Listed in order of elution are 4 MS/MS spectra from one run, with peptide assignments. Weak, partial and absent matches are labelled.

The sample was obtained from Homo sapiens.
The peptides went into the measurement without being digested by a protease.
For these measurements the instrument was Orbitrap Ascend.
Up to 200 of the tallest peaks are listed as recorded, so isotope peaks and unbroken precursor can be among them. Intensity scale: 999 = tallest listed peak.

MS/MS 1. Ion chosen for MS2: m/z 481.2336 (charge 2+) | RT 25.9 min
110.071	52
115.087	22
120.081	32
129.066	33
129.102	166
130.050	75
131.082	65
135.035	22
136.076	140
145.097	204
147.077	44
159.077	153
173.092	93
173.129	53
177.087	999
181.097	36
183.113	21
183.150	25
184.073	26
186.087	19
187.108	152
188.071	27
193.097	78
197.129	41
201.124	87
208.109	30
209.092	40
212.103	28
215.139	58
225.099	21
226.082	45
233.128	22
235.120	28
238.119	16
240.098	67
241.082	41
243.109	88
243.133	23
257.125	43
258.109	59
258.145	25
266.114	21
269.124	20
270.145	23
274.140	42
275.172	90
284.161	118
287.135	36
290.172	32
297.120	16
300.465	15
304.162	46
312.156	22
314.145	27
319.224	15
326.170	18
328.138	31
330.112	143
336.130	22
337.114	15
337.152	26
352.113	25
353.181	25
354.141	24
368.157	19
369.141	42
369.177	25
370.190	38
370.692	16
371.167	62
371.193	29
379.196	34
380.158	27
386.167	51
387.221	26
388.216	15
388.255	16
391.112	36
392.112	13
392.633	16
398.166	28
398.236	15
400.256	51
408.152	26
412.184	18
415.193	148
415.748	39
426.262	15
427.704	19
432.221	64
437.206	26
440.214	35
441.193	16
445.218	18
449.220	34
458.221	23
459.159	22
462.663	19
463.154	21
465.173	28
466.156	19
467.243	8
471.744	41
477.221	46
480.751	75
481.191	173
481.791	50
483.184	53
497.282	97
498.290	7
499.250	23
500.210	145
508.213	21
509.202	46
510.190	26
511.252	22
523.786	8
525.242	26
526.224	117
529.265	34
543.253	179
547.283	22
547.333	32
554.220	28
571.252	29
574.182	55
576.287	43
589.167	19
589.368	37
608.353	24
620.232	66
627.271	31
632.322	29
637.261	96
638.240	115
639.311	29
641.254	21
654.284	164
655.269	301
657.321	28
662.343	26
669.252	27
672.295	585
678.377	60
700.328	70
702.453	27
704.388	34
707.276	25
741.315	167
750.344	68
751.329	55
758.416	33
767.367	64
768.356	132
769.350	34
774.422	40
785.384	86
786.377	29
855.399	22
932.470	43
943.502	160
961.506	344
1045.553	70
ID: TANQQEISA
Conf.: highly likely, 95%
Precursor error: +1.5 ppm
Bond coverage: 6 of 8
Protein's organism: Homo sapiens
Order taken from the database: T1-A2, S8-A9
Fragment matches: a2 145.097 | y2-H2O 159.077 | b2 173.092 | internal IS-CO 173.129 | y2 177.087 | internal IS-H2O 183.113 | internal AN 186.087 | internal IS 201.124 | internal EI-CO 215.139 | internal QE-H2O 240.098 | internal NQ 243.109 | internal EI 243.133 | internal QQ 257.125 | internal QE 258.109 | b3-H2O 269.124 | b3 287.135 | y3 290.172 | internal ANQ 314.145 | internal QEI-H2O 353.181 | internal QQE-H2O 368.157 | internal NQQ 371.167 | internal QEI 371.193 | internal QQE 386.167 | b4-NH3 398.166 | b4 415.193 | internal QQEI 499.250 | internal NQQE 500.210 | b5-H2O 525.242 | b5-NH3 526.224 | y5-H2O 529.265 | b5 543.253 | b6-H2O 654.284 | b6-NH3 655.269 | y6-H2O 657.321 | b6 672.295 | b7-H2O 767.367 | b7-NH3 768.356 | b7 785.384

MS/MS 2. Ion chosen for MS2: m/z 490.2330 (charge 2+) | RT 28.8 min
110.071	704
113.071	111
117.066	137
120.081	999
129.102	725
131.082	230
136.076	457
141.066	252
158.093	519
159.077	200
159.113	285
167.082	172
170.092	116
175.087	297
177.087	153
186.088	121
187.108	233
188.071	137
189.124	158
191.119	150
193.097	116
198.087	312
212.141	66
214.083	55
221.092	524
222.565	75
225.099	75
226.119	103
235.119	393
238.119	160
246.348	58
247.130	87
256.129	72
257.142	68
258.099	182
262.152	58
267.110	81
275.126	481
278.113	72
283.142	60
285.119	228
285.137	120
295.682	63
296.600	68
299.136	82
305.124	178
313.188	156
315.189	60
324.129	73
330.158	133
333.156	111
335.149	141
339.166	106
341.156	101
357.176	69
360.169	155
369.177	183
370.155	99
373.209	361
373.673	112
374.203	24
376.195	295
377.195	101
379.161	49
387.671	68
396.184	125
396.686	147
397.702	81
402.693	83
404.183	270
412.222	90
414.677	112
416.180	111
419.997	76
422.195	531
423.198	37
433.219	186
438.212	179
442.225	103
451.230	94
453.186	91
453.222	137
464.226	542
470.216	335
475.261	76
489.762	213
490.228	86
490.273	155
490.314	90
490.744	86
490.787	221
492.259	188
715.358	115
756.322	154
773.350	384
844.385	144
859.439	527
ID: none found

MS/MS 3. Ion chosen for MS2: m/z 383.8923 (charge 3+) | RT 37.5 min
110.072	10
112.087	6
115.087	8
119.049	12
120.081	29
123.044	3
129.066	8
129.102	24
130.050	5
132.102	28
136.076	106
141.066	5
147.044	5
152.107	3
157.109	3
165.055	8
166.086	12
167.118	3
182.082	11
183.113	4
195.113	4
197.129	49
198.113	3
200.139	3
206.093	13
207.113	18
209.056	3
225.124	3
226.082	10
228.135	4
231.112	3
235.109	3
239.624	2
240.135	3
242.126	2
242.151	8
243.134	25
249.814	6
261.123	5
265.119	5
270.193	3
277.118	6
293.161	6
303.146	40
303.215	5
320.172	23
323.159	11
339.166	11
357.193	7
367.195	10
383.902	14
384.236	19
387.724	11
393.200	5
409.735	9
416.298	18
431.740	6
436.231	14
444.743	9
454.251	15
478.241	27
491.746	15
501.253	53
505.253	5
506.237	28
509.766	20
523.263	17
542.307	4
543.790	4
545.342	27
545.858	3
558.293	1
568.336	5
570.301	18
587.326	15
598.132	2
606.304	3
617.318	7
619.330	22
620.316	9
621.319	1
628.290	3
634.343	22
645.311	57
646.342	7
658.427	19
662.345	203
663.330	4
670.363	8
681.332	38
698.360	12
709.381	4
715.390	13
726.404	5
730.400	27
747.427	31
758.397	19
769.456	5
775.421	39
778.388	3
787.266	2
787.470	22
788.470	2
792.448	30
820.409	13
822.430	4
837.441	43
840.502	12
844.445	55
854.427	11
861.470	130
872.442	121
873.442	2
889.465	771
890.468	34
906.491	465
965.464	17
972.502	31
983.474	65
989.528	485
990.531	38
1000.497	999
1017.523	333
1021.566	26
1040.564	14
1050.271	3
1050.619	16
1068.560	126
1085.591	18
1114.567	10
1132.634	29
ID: KAYEIEKRL
Conf.: more likely than not, 80%
Fragment matches: immonium R-NH3 112.087 | y1 132.102 | immonium Y 136.076 | b2-NH3 183.113 | b2 200.139 | y2-H2O 270.193 | y3 416.298 | b7 2+ 431.740 | y4 545.342 | b5-H2O 587.326 | y5 658.427 | y6-H2O 769.456 | y6 787.470 | y6 iso1 788.470 | y8 1021.566

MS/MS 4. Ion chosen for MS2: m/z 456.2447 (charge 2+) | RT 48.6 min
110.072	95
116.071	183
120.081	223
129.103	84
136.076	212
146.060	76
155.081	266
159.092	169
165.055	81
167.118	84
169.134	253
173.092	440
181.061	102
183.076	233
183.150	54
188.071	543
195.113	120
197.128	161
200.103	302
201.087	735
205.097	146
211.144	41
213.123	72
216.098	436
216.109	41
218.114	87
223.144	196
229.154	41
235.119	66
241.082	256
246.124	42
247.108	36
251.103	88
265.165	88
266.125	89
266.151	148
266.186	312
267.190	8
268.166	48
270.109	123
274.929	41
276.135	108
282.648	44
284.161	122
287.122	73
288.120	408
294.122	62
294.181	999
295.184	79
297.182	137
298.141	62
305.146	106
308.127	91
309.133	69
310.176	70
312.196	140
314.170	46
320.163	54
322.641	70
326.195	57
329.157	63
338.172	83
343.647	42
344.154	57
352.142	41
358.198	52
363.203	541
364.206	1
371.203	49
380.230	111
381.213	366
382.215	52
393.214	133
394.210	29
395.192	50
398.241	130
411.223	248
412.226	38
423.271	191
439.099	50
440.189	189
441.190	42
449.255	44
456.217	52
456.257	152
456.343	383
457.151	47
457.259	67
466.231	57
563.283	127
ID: not identified